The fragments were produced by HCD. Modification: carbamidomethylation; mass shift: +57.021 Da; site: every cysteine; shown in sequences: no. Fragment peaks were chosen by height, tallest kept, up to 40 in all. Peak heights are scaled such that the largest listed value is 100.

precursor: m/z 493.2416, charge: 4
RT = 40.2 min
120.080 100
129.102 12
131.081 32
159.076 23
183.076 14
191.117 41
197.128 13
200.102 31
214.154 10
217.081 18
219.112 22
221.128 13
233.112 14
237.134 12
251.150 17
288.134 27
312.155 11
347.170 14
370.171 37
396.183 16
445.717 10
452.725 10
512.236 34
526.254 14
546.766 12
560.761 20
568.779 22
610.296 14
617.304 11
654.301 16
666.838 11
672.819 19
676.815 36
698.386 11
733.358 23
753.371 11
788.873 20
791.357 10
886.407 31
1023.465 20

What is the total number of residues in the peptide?
Length: 17 residues.

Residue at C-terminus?
D, that is, aspartate.

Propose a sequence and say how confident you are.
GTFAQLSELHCDKLHVD
Match confidence: 0.99

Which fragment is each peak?
233.112: y(2) | 370.171: y(3) | 886.407: y(7) | 1023.465: y(8) | 512.236: y(8)²⁺ | 568.779: y(9)²⁺ | 676.815: y(11)²⁺ | 733.358: y(12)²⁺ | 159.076: b(2) | 788.873: y(13)-NH3²⁺ | 288.134: b(3)-H2O | 131.081: a(2) | 191.117: internal FA-CO | 200.102: internal AQ | 217.081: internal SE | 219.112: internal FA | 237.134: internal HV | 251.150: internal LH | 347.170: internal FAQ | 120.080: imm. F

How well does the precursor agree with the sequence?
Taking 493.2414 as the calculated m/z, the error equals +0.5 ppm.

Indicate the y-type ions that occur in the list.
y2, y3, y7, y8, y9, y11 and y12.